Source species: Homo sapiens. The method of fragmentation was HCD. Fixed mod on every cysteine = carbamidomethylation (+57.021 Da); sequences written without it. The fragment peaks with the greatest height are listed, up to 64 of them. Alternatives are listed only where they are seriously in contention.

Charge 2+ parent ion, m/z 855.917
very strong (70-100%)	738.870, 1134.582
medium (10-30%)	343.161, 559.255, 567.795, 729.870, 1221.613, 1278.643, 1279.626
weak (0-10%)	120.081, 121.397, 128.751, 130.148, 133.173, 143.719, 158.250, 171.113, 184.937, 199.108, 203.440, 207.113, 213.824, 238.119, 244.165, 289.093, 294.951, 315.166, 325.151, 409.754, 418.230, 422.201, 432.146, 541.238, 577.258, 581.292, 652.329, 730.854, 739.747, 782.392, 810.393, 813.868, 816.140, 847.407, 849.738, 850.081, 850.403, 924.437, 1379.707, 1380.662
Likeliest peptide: FSPTGSPLNSAAYSSPK
Match confidence: 99%
Modified residues: none; Chemical formula: C76H115N19O26; Theoretical neutral mass: 1709.8261 Da; Intensity explained: 77%; Bonds covered: 12 of 16; Protein: Erythroid transcription factor (GATA1, P15976); Species: Homo sapiens; Observed mass: 1709.819 Da; Residues whose order the peaks leave open: P3-T4, P7-L8, S10-A11, P16-K17
Peak identities: 244.165 = y2+, 418.230 = y4+, 581.292 = y5+, 652.329 = y6+, 810.393 = y8+, 924.437 = y9+, 1134.582 = y11+, 567.795 = y11++, 1221.613 = y12+, 1278.643 = y13+, 738.870 = y15++, 782.392 = y16++, 577.258 = b6+, 1380.662 = b14+, 729.870 = y15-H2O++, 559.255 = b6-H2O+, 207.113 = a2+, 847.407 = precursor-NH3++, 171.113 = internal PT-CO, 199.108 = internal PT, 315.166 = internal LNS, 343.161 = internal SPTG, 120.081 = immonium F